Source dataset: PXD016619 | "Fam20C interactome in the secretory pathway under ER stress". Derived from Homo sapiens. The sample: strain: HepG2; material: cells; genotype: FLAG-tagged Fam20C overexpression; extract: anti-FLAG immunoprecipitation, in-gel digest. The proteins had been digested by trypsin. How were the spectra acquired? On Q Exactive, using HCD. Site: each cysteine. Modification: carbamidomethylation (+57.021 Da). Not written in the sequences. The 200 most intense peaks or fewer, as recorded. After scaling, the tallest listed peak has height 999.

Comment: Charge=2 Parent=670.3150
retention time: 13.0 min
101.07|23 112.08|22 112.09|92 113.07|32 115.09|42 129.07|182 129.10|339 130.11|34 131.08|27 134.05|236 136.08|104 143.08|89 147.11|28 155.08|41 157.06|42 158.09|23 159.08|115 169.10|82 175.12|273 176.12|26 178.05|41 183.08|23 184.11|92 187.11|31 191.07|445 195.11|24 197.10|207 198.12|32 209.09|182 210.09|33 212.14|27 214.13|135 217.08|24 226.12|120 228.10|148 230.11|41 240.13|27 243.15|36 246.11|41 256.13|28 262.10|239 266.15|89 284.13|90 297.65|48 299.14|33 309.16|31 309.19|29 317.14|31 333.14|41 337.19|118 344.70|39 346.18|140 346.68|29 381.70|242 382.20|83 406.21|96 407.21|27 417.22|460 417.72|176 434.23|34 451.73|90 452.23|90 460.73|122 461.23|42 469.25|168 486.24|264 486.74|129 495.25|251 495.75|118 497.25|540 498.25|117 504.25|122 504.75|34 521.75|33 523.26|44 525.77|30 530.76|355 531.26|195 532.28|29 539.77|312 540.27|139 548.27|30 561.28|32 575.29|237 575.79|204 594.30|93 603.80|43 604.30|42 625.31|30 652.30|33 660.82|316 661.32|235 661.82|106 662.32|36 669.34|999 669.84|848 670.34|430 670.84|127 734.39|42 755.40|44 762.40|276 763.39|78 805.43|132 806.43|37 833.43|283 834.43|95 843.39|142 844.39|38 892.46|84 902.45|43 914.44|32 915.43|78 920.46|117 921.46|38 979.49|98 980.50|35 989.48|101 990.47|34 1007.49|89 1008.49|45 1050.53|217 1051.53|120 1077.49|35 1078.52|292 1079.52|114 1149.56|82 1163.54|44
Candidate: GRPGEPPAASSAAGD 99%
Formula: C54H86N18O22; Theoretical neutral mass: 1338.6164 Da; Mass error: -0.7 ppm; Bonds covered: 11 of 14; From protein: Extracellular serine/threonine protein kinase FAM20C (FAM20C, Q8IXL6); Protein positions: 65-79; Termini: one end was not made by the enzyme; Order not shown by the fragments: G1-R2, P3-E5
Peak assignments: 497.25 = b5 | 417.22 = b9²⁺ | 191.07 = y2 | 530.76 = b12-H2O²⁺ | 539.77 = b12²⁺ | 833.43 = b9 | 762.40 = b8 | 495.25 = b11-H2O²⁺ | 381.70 = b8²⁺ | 262.10 = y3 | 575.29 = b13²⁺ | 134.05 = y1 | 197.10 = b2-NH3 | 575.79 = b13²⁺ 13C | 531.26 = b12-H2O²⁺ 13C | 129.07 = int(AG) | 417.72 = b9²⁺ 13C | 469.25 = a5 | 228.10 = int(ASS-H2O) | 843.39 = y10 | 346.18 = b7²⁺ | 540.27 = b12²⁺ 13C | 214.13 = b2 | 805.43 = a9 | 504.25 = b11²⁺ | 460.73 = b10²⁺ | 495.75 = b11-H2O²⁺ 13C | 337.19 = int(PPAA) | 498.25 = b5 13C | 920.46 = b10 | 159.08 = int(AS) | 989.48 = b11-H2O | 979.49 = a11 | 834.43 = b9 13C | 594.30 = b6 | 112.09 = immonium R-NH3 | 284.13 = int(PGE) | 451.73 = b10-H2O²⁺ | 452.23 = b10-H2O²⁺ 13C | 266.15 = int(PPA) | 1007.49 = b11 | 143.08 = int(AA) | 382.20 = b8²⁺ 13C | 1149.56 = b13 | 169.10 = int(PA) | 1008.49 = b11 13C | 603.80 = b14²⁺ | 902.45 = b10-H2O | 115.09 = int(AA-CO) | 604.30 = b14²⁺ 13C | 461.23 = b10²⁺ 13C | 333.14 = y4 | 155.08 = int(PG) | 246.11 = int(ASS) | 230.11 = int(AAS) | 844.39 = y10 13C | 921.46 = b10 13C | 980.50 = a11 13C | 504.75 = b11²⁺ 13C | 990.47 = b11-NH3 | 317.14 = int(AASS) | 346.68 = b7²⁺ 13C | 240.13 = int(PAA) | 131.08 = int(AS-CO) | 195.11 = int(PP) | 101.07 = int(AG-CO)